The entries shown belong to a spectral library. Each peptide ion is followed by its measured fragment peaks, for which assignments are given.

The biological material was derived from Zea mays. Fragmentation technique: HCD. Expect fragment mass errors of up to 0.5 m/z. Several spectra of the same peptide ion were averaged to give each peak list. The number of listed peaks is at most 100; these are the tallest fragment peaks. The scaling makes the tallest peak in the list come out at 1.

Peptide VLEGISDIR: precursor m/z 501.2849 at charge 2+
moz: 120.09; abundance: 0.124
moz: 129.19; abundance: 0.094
moz: 130.07; abundance: 0.077
moz: 136.06; abundance: 0.364
moz: 137.11; abundance: 0.073
moz: 143.18; abundance: 0.056
moz: 147.13; abundance: 0.100
moz: 156.03; abundance: 0.038
moz: 157.14; abundance: 0.063
moz: 158.05; abundance: 0.062
moz: 159.08; abundance: 0.055
moz: 171.10; abundance: 0.069
moz: 173.10; abundance: 0.074
moz: 174.06; abundance: 0.038
moz: 175.09; abundance: 0.297; annotation: y1
moz: 176.03; abundance: 0.044
moz: 185.14; abundance: 0.933; annotation: a2
moz: 186.13; abundance: 0.109
moz: 187.06; abundance: 0.114
moz: 197.07; abundance: 0.106
moz: 199.13; abundance: 0.062
moz: 201.15; abundance: 0.078
moz: 213.15; abundance: 0.333; annotation: b2
moz: 214.16; abundance: 0.049
moz: 215.07; abundance: 0.140
moz: 225.02; abundance: 0.043
moz: 227.15; abundance: 0.035
moz: 229.05; abundance: 0.047
moz: 233.37; abundance: 0.064
moz: 234.14; abundance: 0.041
moz: 235.16; abundance: 0.036
moz: 241.09; abundance: 0.033
moz: 243.10; abundance: 0.098
moz: 244.01; abundance: 0.037
moz: 246.10; abundance: 0.051
moz: 253.11; abundance: 0.129
moz: 254.07; abundance: 0.055
moz: 255.09; abundance: 0.068
moz: 270.21; abundance: 0.034
moz: 271.03; abundance: 0.193; annotation: y2-NH3
moz: 272.12; abundance: 0.036
moz: 274.11; abundance: 0.034
moz: 277.21; abundance: 0.034
moz: 281.10; abundance: 0.057
moz: 282.07; abundance: 0.060
moz: 283.13; abundance: 0.067
moz: 288.14; abundance: 1.000; annotation: y2
moz: 289.12; abundance: 0.123
moz: 291.13; abundance: 0.055
moz: 293.07; abundance: 0.034
moz: 299.10; abundance: 0.146
moz: 308.80; abundance: 0.043
moz: 310.06; abundance: 0.034
moz: 327.09; abundance: 0.044
moz: 328.11; abundance: 0.045
moz: 342.10; abundance: 0.046; annotation: b3
moz: 353.12; abundance: 0.052
moz: 354.12; abundance: 0.043
moz: 361.14; abundance: 0.078
moz: 369.14; abundance: 0.094
moz: 370.21; abundance: 0.033
moz: 371.09; abundance: 0.046
moz: 377.40; abundance: 0.035
moz: 389.99; abundance: 0.038
moz: 395.29; abundance: 0.032
moz: 399.23; abundance: 0.036; annotation: b4
moz: 403.15; abundance: 0.050; annotation: y3
moz: 441.26; abundance: 0.033
moz: 444.47; abundance: 0.043
moz: 445.10; abundance: 0.037
moz: 449.13; abundance: 0.053
moz: 456.11; abundance: 0.048
moz: 466.19; abundance: 0.143
moz: 467.21; abundance: 0.096
moz: 468.27; abundance: 0.035
moz: 469.35; abundance: 0.033
moz: 484.18; abundance: 0.061
moz: 490.17; abundance: 0.219; annotation: y4
moz: 491.11; abundance: 0.049; annotation: y4 isotope
moz: 492.15; abundance: 0.034
moz: 537.29; abundance: 0.111
moz: 538.22; abundance: 0.046
moz: 603.30; abundance: 0.114; annotation: y5
moz: 615.27; abundance: 0.055
moz: 652.23; abundance: 0.099
moz: 653.23; abundance: 0.069
moz: 659.58; abundance: 0.037
moz: 660.29; abundance: 0.549; annotation: y6
moz: 661.27; abundance: 0.182; annotation: y6 isotope
moz: 662.31; abundance: 0.049
moz: 765.47; abundance: 0.041
moz: 766.41; abundance: 0.043
moz: 771.33; abundance: 0.138; annotation: y7-H2O
moz: 772.31; abundance: 0.064
moz: 788.31; abundance: 0.053
moz: 789.37; abundance: 0.994; annotation: y7
moz: 790.32; abundance: 0.311; annotation: y7 isotope
moz: 791.15; abundance: 0.063
moz: 902.43; abundance: 0.162; annotation: y8
moz: 903.41; abundance: 0.082; annotation: y8 isotope
How sure: high